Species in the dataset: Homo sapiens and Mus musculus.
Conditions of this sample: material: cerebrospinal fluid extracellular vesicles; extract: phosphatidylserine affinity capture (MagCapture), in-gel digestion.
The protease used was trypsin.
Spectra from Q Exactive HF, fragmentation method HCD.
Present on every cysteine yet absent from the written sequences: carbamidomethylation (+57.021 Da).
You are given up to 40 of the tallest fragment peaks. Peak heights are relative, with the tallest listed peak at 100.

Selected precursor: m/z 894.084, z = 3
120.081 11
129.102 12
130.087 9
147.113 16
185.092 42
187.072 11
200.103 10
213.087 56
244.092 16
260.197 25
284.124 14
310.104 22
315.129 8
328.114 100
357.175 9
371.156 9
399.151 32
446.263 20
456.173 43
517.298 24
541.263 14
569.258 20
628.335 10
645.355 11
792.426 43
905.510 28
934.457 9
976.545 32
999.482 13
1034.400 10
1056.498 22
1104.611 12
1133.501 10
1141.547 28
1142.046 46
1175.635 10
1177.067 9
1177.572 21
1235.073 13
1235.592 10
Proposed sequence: DPDAGIDEAQVEQDAQALFQAGELK plus a sodium ion in place of a proton (+21.982 Da), site not determined
Confidence in the match: very likely
Other candidates: none
Species: Homo sapiens
Interpreted peaks:
120.081 11 imm. F
129.102 12 y1-H2O
130.087 9 y1-NH3
147.113 16 y1
185.092 42 a2
187.072 11 int DA
200.103 10 int AQ
213.087 56 b2
244.092 16 int QD
260.197 25 y2
284.124 14 int PDA
310.104 22 b3-H2O
315.129 8 int QDA
328.114 100 b3
357.175 9 int DAGI
371.156 9 a4
399.151 32 b4
446.263 20 y4
456.173 43 b5
517.298 24 y5
541.263 14 a6
569.258 20 b6
628.335 10 y6-NH3
645.355 11 y6
792.426 43 y7
905.510 28 y8
934.457 9 y17^2
976.545 32 y9
999.482 13 unassigned
1034.400 10 unassigned
1056.498 22 y19^2
1104.611 12 y10
1133.501 10 unassigned
1141.547 28 y21^2
1142.046 46 y21^2 M+1
1175.635 10 y11
1177.067 9 y22^2
1177.572 21 y22^2 M+1
1235.073 13 unassigned
1235.592 10 unassigned